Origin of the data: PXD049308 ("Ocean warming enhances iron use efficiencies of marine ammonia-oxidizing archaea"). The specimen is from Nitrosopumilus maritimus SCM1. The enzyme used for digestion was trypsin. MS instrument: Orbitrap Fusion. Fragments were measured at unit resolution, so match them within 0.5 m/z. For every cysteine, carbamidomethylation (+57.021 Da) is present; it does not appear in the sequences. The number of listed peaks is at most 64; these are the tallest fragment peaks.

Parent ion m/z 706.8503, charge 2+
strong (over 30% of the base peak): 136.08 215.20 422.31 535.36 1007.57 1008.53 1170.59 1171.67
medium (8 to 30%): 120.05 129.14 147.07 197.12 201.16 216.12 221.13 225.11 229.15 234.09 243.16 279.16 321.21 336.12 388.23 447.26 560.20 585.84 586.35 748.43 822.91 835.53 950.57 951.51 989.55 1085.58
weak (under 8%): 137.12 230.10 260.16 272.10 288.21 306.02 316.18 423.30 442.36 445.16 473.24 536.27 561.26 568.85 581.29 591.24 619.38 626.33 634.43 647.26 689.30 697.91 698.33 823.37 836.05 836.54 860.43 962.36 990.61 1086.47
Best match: ELYGDSNVLTSSK
ID confidence: confident
Alternatives: none found
Monoisotopic mass: 1411.6831 Da | Precursor error: +2.1 ppm | Share of listed intensity explained: 73% | Backbone bonds with an ion: 11 of 12 | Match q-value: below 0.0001 | Protein match: 7-cyano-7-deazaguanine synthase (Nmar_0040, A9A531) | Measured neutral mass: 1411.686 Da | Residues whose order the peaks leave open: E1-L2
Peak identities:
| m/z | ion |
|---|---|
| 129.14 | y(1)-H2O |
| 136.08 | imm. Y |
| 147.07 | y(1) |
| 215.20 | a(2) |
| 225.11 | b(2)-H2O |
| 234.09 | y(2) |
| 243.16 | b(2) |
| 321.21 | y(3) |
| 388.23 | b(3)-H2O |
| 422.31 | y(4) |
| 423.30 | y(4) isotope |
| 445.16 | b(4)-H2O |
| 535.36 | y(5) |
| 536.27 | y(5) isotope |
| 560.20 | b(5)-H2O |
| 585.84 | y(11)^2+ |
| 634.43 | y(6) |
| 647.26 | b(6)-H2O |
| 697.91 | prec-H2O^2+ |
| 748.43 | y(7) |
| 835.53 | y(8) |
| 860.43 | b(8)-H2O |
| 950.57 | y(9) |
| 951.51 | y(9) isotope |
| 989.55 | y(10)-H2O |
| 1007.57 | y(10) |
| 1008.53 | y(10) isotope |
| 1170.59 | y(11) |
| 1171.67 | y(11) isotope |